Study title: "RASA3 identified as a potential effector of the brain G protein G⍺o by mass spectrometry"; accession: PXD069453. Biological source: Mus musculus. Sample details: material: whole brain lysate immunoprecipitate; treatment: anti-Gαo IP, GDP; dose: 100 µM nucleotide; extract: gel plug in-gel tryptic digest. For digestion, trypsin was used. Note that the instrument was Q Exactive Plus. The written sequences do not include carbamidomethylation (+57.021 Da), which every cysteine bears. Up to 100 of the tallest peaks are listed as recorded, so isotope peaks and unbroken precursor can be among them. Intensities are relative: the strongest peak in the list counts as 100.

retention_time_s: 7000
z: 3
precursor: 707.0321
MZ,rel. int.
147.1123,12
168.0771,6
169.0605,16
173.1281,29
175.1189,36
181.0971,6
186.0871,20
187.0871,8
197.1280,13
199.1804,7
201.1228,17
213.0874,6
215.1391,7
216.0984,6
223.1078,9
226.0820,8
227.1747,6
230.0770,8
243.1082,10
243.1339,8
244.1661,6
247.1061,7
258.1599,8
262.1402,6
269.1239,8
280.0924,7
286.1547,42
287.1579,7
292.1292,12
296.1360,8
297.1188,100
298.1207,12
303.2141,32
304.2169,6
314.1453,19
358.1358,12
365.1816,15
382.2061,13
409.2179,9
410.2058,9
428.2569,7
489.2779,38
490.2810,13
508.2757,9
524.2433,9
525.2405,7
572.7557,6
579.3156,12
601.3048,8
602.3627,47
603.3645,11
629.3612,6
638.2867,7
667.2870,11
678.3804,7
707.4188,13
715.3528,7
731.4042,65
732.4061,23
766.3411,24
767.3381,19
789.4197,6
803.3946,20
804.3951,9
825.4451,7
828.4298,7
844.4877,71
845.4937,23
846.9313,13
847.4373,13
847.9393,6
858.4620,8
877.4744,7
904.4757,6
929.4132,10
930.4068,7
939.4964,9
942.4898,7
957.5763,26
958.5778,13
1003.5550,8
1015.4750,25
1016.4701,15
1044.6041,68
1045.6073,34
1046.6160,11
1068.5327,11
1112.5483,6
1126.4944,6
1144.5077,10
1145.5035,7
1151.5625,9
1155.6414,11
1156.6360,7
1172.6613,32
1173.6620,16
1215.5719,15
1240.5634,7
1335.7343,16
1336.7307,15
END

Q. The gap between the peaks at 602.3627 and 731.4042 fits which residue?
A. The residue mass of glutamate (E) is 129.0426, which matches the gap of 129.0415.

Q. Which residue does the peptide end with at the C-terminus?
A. That is arginine (R).

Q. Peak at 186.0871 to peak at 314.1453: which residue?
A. Spacing 128.0582 -> glutamine (Q), residue mass 128.0586.

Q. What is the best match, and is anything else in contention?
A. QGQIDNQYQSLLELGEKR
Confidence in the match: 0.99

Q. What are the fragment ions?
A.
* 168.0771 = b2-H2O
* 169.0605 = b2-NH3
* 173.1281 = internal SL-CO
* 175.1189 = y1
* 186.0871 = b2
* 199.1804 = internal LL-CO
* 201.1228 = internal SL
* 215.1391 = internal LE-CO
* 216.0984 = internal QS
* 227.1747 = internal LL
* 230.0770 = internal DN
* 243.1082 = internal NQ
* 243.1339 = internal LE
* 286.1547 = a3
* 287.1579 = a3 13C
* 292.1292 = internal QY
* 296.1360 = b3-H2O
* 297.1188 = b3-NH3
* 298.1207 = b3-NH3 13C
* 303.2141 = y2
* 304.2169 = y2 13C
* 314.1453 = b3
* 358.1358 = internal DNQ
* 409.2179 = b4-H2O
* 410.2058 = b4-NH3
* 489.2779 = y4
* 490.2810 = y4 13C
* 524.2433 = b5-H2O
* 602.3627 = y5
* 603.3645 = y5 13C
* 638.2867 = b6-H2O
* 731.4042 = y6
* 732.4061 = y6 13C
* 766.3411 = b7-H2O
* 767.3381 = b7-H2O 13C
* 789.4197 = y13²⁺
* 844.4877 = y7
* 845.4937 = y7 13C
* 846.9313 = y14²⁺
* 847.4373 = y14²⁺ 13C
* 847.9393 = y14²⁺ 13C2
* 929.4132 = b8-H2O
* 957.5763 = y8
* 958.5778 = y8 13C
* 1044.6041 = y9
* 1045.6073 = y9 13C
* 1046.6160 = y9 13C2
* 1144.5077 = b10-H2O
* 1145.5035 = b10-H2O 13C
* 1155.6414 = y10-NH3
* 1156.6360 = y10-NH3 13C
* 1172.6613 = y10
* 1173.6620 = y10 13C
* 1335.7343 = y11
* 1336.7307 = y11 13C

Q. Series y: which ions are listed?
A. y1, y2, y4, y5, y6, y7, y8, y9, y10, y11, y13 and y14.

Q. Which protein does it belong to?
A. Isoform 2 of Spectrin alpha chain, non-erythrocytic 1 (Sptan1, P16546-2), residues 1046 to 1063.